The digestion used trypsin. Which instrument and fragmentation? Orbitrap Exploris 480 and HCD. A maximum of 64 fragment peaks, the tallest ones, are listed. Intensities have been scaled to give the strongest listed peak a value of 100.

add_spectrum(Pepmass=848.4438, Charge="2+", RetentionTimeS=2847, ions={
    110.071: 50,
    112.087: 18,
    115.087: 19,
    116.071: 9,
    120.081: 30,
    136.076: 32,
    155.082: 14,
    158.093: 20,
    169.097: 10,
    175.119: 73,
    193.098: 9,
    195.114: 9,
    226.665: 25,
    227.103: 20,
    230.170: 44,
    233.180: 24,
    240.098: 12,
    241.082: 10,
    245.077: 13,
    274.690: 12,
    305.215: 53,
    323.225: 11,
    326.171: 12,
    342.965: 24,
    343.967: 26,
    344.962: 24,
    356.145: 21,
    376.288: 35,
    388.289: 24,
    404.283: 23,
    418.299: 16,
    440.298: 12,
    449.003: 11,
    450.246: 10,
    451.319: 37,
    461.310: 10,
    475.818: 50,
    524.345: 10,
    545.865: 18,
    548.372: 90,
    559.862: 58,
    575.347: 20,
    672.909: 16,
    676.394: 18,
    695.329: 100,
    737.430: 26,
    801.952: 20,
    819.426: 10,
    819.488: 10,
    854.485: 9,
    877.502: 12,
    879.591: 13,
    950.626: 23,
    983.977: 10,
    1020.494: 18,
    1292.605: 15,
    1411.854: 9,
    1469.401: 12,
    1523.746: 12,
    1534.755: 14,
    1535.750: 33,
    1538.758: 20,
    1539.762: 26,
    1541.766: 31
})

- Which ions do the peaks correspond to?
  175.119 y1 +R, 450.246 y3 +QF, 695.329 y5 +MN, 1020.494 y8 +PLD, 1292.605 y11 +GNT, 404.283 b1 +(tmtpro)-V, 575.347 b3 +GN, 676.394 b4 +T, 158.093 y1-17, 376.288 a1, 326.171 int PLD, 112.087 imm(R-17), 120.081 imm(F), 305.215 cleaved tag

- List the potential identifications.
  1. (tmtpro)-VGNTPLDMNQFR [99%]

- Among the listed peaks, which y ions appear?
  y1, y3, y5, y8 and y11.

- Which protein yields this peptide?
  Peroxisomal carnitine O-octanoyltransferase (CROT, Q9UKG9), residues 149 to 160.

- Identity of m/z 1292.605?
  Assignment for m/z 1292.605: y11, i.e. the last 11 residues (GNTPLDMNQFR), charge 1+.